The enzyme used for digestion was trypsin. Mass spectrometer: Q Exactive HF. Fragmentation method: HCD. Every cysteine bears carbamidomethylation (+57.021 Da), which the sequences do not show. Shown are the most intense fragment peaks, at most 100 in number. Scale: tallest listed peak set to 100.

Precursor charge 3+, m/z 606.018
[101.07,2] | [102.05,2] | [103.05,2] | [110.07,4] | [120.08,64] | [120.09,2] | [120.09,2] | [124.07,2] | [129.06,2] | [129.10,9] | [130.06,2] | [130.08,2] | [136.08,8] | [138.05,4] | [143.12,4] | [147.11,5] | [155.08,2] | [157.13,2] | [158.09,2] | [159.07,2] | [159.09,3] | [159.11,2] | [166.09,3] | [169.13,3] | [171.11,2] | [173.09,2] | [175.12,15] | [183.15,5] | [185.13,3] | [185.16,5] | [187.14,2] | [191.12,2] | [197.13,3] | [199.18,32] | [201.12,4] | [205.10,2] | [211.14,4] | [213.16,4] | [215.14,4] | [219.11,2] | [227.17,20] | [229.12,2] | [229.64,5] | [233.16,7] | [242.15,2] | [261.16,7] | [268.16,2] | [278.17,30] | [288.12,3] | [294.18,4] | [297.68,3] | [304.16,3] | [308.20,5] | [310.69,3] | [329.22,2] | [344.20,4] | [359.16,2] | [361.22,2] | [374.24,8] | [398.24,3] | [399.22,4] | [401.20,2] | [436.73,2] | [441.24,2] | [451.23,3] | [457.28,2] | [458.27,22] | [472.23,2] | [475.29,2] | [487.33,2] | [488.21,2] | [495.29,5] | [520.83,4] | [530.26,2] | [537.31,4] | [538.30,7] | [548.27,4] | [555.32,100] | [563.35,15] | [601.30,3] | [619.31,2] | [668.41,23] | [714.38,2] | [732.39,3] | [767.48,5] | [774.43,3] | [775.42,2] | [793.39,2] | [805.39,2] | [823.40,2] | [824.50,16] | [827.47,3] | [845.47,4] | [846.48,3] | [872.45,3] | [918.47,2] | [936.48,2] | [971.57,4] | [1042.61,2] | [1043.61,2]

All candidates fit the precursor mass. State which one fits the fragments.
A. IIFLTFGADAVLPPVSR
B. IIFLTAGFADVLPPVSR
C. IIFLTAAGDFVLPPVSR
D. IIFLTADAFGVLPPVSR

D

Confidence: confident, 99%
Identified fragments: 120.08 immonium F | 155.08 int(TA-H2O) | 158.09 y1-NH3 | 169.13 int(PV-CO) | 173.09 int(TA) | 175.12 y1 | 183.15 int(LP-CO) | 185.16 int(VL-CO) | 187.14 int(LT-CO) | 191.12 int(AF-CO) | 197.13 int(PV) | 199.18 a2 | 205.10 int(FG) | 211.14 int(LP) | 213.16 int(VL) | 215.14 int(LT) | 219.11 int(AF) | 227.17 b2 | 229.64 y4++ | 233.16 int(IF-CO) | 261.16 int(IF) | 278.17 y5++ | 288.12 int(TAD) | 294.18 int(PPV) | 304.16 int(FGV) | 308.20 int(LPP) | 361.22 y3 | 374.24 b3 | 401.20 int(LTAD) | 441.24 y4-NH3 | 458.27 y4 | 475.29 int(IFLT) | 487.33 b4 | 537.31 y5-H2O | 538.30 y5-NH3 | 555.32 y5 | 668.41 y6 | 767.48 y7 | 824.50 y8 | 971.57 y9 | 1042.61 y10 | 1043.61 y10 isotope